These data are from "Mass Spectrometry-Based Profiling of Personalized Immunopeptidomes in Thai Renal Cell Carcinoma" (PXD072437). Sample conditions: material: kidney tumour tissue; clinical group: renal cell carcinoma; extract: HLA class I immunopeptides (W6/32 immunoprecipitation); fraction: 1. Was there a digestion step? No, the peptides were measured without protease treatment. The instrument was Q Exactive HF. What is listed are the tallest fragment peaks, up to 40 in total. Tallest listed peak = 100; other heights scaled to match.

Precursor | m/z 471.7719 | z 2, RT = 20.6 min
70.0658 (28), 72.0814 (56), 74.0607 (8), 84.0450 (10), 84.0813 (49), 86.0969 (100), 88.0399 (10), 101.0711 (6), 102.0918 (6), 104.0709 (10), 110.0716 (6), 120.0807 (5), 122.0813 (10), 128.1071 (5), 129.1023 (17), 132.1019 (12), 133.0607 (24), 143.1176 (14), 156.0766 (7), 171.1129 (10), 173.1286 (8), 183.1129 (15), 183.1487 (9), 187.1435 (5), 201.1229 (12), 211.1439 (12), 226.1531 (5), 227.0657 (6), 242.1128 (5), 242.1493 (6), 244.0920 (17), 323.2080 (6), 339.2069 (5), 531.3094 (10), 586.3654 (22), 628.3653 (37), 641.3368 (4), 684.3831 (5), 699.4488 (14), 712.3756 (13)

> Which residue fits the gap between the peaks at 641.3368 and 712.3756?
The gap comes to 71.0388. The residue that fits is alanine (A), residue mass 71.0371.

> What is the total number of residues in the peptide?
A total of 9 residues.

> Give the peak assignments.
132.1019 -> y1 +L, 586.3654 -> y6, 699.4488 -> y7 +I, 244.0920 -> b2 +DQ, 641.3368 -> b6, 712.3756 -> b7 +A, 227.0657 -> b2-NH3, 88.0399 -> a1, 143.1176 -> IG-CO internal, 171.1129 -> IG internal, 242.1493 -> QI internal, 72.0814 -> imm V, 84.0450 -> imm Q-NH3, 86.0969 -> imm L/I, 101.0711 -> imm Q

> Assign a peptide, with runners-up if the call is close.
DQIGRAAVL
Confidence in the match: 0.90
Other contenders: GGELQRVAL (confidence 0.05)

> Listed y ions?
y1, y6 and y7.

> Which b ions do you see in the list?
b2, b6 and b7.